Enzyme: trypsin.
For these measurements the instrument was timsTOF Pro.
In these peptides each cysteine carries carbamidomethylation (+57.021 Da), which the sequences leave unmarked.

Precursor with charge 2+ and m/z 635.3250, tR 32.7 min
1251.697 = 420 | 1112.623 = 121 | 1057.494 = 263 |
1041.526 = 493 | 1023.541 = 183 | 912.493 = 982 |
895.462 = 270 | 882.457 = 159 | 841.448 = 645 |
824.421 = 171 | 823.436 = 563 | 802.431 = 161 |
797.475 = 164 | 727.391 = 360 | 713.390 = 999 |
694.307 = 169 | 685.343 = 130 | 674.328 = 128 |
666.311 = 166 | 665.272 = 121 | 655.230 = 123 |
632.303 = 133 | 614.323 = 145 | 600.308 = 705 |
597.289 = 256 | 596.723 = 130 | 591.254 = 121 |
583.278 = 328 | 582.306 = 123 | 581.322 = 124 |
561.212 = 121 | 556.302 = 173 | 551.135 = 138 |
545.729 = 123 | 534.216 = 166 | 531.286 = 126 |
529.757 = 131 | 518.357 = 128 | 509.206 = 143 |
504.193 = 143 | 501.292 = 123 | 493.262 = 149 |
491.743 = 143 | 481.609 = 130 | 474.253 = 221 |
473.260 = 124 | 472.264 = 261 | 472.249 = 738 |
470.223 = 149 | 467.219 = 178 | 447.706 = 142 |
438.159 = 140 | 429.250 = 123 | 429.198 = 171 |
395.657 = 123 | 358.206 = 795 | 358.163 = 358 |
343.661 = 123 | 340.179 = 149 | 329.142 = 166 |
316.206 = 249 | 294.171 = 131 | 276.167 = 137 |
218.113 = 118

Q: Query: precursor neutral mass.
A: 1268.635 Da. Working: subtract the proton mass 1.00728 from the m/z, then multiply by 2.

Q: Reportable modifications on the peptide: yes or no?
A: Modifications to report: none.

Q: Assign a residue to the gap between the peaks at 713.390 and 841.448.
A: The gap equals 128.058 and corresponds to glutamine (Q), which has a residue mass of 128.059.

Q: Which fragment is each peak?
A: internal-EAQ = 329.142 | b3+ = 358.163 | y3+ = 358.206 | b4+ = 429.198 | y4+ = 472.249 | y5-NH3+ = 583.278 | y5+ = 600.308 | y6+ = 713.390 | y7-NH3+ = 824.421 | y7+ = 841.448 | y8-NH3+ = 895.462 | y8+ = 912.493 | y9+ = 1041.526

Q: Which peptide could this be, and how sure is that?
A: DLEAQIQNPNK
Confidence in the match: 0.99
Next best: -

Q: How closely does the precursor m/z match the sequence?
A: From the calculated m/z, 635.3253, an error of -0.5 ppm follows.